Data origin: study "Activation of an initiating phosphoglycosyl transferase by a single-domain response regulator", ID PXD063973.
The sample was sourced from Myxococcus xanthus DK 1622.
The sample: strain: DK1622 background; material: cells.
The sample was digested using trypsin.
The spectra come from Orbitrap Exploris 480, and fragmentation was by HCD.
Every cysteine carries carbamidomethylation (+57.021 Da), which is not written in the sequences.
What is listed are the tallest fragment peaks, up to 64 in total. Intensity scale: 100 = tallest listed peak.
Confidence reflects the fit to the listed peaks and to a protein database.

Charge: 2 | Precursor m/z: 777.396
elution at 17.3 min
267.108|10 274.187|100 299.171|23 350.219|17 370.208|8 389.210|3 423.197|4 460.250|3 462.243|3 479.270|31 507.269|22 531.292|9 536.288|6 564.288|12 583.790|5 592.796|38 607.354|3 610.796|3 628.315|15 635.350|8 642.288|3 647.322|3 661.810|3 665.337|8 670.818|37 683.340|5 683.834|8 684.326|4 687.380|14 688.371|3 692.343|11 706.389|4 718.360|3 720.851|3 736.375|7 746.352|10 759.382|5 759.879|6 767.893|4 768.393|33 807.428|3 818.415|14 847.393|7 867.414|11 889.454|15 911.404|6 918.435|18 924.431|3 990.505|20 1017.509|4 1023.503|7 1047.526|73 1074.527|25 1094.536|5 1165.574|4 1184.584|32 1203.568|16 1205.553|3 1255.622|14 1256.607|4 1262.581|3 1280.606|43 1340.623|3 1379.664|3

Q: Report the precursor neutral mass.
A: Using (m/z − 1.00728) × 2, the mass is 1552.777 Da.

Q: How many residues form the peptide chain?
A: The peptide has 16 residues.

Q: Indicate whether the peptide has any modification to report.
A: No, none.

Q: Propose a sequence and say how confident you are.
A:
1) GLQAHGTAMGVAADVR (99%)

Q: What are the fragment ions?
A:
274.187,y2
299.171,b3
370.208,b4
389.210,y3
460.250,y4
479.270,a5
507.269,b5
531.292,y5
564.288,b6
583.790,y12-18^2
592.796,y12^2
628.315,y13^2
647.322,b7-18
665.337,b7
683.340,y14-18^2
683.834,y14-17^2
687.380,y7
692.343,y14^2
718.360,b8-18
736.375,b8
768.393,p-18^2
818.415,y8
867.414,b9
889.454,y9
924.431,b10
990.505,y10
1023.503,b11
1047.526,y11
1094.536,b12
1165.574,b13
1184.584,y12
1255.622,y13
1262.581,b14-18
1280.606,b14
1379.664,b15

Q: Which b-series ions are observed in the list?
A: b3, b4, b5, b6, b7, b8, b9, b10, b11, b12, b13, b14 and b15.

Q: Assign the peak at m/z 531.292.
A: The peak at m/z 531.292 is assigned to y5, which represents the last 5 residues (AADVR), charge 1+.